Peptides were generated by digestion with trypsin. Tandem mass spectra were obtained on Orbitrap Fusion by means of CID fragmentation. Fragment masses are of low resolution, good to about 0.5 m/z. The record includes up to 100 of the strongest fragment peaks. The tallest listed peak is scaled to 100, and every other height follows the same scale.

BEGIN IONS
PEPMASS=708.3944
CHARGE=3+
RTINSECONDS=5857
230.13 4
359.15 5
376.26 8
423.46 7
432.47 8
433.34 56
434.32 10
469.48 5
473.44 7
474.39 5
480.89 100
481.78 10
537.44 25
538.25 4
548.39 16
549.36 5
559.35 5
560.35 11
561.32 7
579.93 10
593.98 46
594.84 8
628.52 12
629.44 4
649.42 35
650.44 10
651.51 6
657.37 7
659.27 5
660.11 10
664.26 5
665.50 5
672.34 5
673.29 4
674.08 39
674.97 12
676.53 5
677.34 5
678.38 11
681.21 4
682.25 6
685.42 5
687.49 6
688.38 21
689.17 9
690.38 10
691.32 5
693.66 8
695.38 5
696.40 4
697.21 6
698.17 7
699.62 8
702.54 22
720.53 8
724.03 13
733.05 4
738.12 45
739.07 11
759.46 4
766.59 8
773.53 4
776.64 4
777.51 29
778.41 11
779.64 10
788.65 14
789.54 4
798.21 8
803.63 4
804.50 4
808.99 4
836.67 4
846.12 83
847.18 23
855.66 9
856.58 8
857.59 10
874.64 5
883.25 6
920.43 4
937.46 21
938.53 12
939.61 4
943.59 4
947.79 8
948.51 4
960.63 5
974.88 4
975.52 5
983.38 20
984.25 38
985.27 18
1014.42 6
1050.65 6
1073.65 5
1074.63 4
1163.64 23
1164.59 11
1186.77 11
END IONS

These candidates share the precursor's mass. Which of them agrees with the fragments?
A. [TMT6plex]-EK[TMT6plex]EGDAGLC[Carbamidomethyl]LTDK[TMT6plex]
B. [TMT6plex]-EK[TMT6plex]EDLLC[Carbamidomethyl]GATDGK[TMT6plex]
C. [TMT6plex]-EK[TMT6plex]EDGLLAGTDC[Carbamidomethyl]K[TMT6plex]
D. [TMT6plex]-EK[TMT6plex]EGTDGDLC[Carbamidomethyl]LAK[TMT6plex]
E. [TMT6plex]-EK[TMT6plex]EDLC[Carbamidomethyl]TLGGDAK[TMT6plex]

Answer: B ([TMT6plex]-EK[TMT6plex]EDLLC[Carbamidomethyl]GATDGK[TMT6plex]).

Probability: 99%
Identified fragments:
y1 376.26
y2 433.34
y2 isotope 434.32
b4++ 480.89
b5++ 537.44
y3 548.39
y3 isotope 549.36
b6++ 593.98
y4 649.42
y4 isotope 650.44
b7++ 674.08
b8-H2O++ 693.66
y5 720.53
b9++ 738.12
y6-H2O 759.46
y6 777.51
y6 isotope 778.41
b10++ 788.65
b11++ 846.12
y7 937.46
y7 isotope 938.53
b4-NH3 943.59
b4 960.63
y8 1050.65
b5 1073.65
b5 isotope 1074.63
y9 1163.64
y9 isotope 1164.59
b6 1186.77